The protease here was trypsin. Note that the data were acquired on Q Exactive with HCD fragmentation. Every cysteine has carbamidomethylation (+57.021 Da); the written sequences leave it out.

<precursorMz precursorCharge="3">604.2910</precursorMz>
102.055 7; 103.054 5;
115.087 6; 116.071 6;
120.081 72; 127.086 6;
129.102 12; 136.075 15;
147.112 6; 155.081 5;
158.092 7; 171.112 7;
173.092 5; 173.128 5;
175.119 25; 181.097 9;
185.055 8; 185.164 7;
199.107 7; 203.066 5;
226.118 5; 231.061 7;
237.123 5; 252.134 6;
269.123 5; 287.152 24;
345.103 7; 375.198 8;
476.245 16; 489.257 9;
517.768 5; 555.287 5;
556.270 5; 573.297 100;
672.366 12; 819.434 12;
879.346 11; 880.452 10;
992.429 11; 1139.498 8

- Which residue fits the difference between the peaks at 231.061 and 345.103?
  The peaks are 114.042 apart, matching asparagine (N) with residue mass 114.043.

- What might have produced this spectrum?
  {"DDNYKNELFVPTAER": "99%"}

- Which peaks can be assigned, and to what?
  175.119: y1
375.198: y3
476.245: y4
573.297: y5
287.152: y5++
672.366: y6
819.434: y7
231.061: b2
345.103: b3
879.346: b7
992.429: b8
1139.498: b9
158.092: y1-NH3
555.287: y5-H2O
556.270: y5-NH3
203.066: a2
155.081: int. TA-H2O
171.112: int. PT-CO
173.092: int. TA
181.097: int. PT-H2O
199.107: int. PT
102.055: imm(E)
120.081: imm(F)
136.075: imm(Y)

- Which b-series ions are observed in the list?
  b2, b3, b7, b8 and b9.

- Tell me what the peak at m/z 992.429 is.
  It is b8 at m/z 992.429: the first 8 residues (DDNYKNEL), charge 1+.

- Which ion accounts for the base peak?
  m/z 573.297: y5, the last 5 residues (PTAER), charge 1+.

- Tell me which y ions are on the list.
  y1, y3, y4, y5, y6 and y7.